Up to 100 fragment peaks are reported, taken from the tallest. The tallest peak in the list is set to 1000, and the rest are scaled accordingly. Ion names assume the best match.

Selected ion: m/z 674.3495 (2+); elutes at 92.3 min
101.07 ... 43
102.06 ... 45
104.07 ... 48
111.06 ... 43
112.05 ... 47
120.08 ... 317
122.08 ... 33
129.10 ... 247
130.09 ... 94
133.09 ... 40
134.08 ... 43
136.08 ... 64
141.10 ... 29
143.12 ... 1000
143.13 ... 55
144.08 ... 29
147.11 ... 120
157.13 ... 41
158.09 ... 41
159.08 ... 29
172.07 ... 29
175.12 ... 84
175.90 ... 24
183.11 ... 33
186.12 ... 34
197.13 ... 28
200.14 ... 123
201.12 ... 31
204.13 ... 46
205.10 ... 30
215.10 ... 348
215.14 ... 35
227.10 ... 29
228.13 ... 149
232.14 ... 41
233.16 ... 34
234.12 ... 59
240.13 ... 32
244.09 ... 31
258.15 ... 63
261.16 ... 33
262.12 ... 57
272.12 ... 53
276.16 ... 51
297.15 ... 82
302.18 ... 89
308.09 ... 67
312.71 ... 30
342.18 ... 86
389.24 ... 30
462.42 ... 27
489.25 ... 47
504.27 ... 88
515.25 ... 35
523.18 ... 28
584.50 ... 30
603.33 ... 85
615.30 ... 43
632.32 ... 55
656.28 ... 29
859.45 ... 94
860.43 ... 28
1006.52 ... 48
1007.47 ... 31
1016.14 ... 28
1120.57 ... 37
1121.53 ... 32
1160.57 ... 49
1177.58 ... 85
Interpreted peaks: Q immonium (101.07) | E immonium (102.06) | F immonium (120.08) | y1-18 (129.10) | y1-17 (130.09) | a1 (143.12) | internal GN-28 (144.08) | y1 (147.11) | internal GN (172.07) | a2 (200.14) | b2 (228.13) | internal NF-28 (234.12) | internal QD (244.09) | y2-18 (258.15) | internal NF (262.12) | y2 (276.16) | b3 (342.18) | y3 (389.24) | b4 (489.25) | y4 (504.27) | y5-17 (615.30) | y5 (632.32) | y7 (859.45) | y8 (1006.52) | y9 (1120.57) | y10-17 (1160.57) | y10 (1177.58)
Call: (cam)-LGNFNLQDIEK (prob. 90%)
PTMs: carbamidomethylation on the N-terminus; Molecular formula: C59H94N16O20; Calculated mass: 1346.6830 Da; Precursor error: +1.1 ppm; Matched intensity: 60%; Backbone bonds with an ion: 9 of 10; Protein match: Terminal uridylyltransferase 7 (TUT7, Q5VYS8); Taxon: Homo sapiens; Stretches of unproven order: N5-L6

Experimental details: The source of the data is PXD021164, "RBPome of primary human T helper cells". Organism of origin: Homo sapiens. The sample: material: CD4+ T helper cells (TH0 culture); treatment: UV crosslinking; extract: oligo-dT RNA interactome capture eluate, RNase treated. The peptides come from proteins digested with trypsin. For these measurements the instrument was Q Exactive HF and fragmentation was done by HCD.